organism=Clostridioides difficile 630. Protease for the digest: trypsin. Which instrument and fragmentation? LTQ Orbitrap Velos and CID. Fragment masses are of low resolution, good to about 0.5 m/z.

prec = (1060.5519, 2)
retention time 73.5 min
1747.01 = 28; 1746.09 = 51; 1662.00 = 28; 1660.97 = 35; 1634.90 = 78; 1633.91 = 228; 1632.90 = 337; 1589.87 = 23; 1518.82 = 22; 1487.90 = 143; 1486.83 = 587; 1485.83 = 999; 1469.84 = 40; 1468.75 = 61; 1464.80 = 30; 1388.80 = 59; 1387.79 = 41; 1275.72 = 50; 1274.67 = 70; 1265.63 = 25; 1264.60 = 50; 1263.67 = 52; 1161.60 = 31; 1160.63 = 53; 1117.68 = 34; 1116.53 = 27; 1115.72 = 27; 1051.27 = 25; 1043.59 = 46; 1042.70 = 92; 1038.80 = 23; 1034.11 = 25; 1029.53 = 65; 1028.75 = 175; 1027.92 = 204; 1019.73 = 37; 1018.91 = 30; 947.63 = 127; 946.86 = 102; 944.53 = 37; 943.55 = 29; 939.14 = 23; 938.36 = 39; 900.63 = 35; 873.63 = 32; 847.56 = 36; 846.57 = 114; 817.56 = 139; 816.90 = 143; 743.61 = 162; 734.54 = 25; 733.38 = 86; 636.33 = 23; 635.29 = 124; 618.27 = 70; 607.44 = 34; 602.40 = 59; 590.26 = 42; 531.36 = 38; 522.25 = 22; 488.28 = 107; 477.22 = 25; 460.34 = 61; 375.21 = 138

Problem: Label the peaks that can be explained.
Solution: 531.36 is y5, 602.40 is y6 +A, 733.38 is y7 +M, 1160.63 is y11, 1388.80 is y13 +NN, 1485.83 is y14 +P, 743.61 is y14++, 1632.90 is y15 +F, 816.90 is y15++, 1746.09 is y16 +I, 873.63 is y16++, 946.86 is y17++ +F, 375.21 is b3 +NIF, 488.28 is b4 +I, 635.29 is b5 +F, 1161.60 is b10, 1387.79 is b12 +II, 1518.82 is b13 +M, 1589.87 is b14 +A, 1660.97 is b15 +A, 1468.75 is y14-NH3, 618.27 is b5-NH3, 943.55 is b8-NH3, 607.44 is a5, 846.57 is y8 or b7, 636.33 is b5 M+1, 734.54 is y7 M+1, 1469.84 is y14-NH3 M+1, 1486.83 is y14 M+1, 1633.91 is y15 M+1, 1662.00 is b15 M+1

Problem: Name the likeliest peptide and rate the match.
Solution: NIFIFPNNSNIIMAANQAK, secure

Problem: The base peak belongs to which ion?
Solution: m/z: 1485.83 | Ion: y14 | Description: the last 14 residues (PNNSNIIMAANQAK), charge 1+

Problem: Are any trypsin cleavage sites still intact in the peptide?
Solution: None were missed.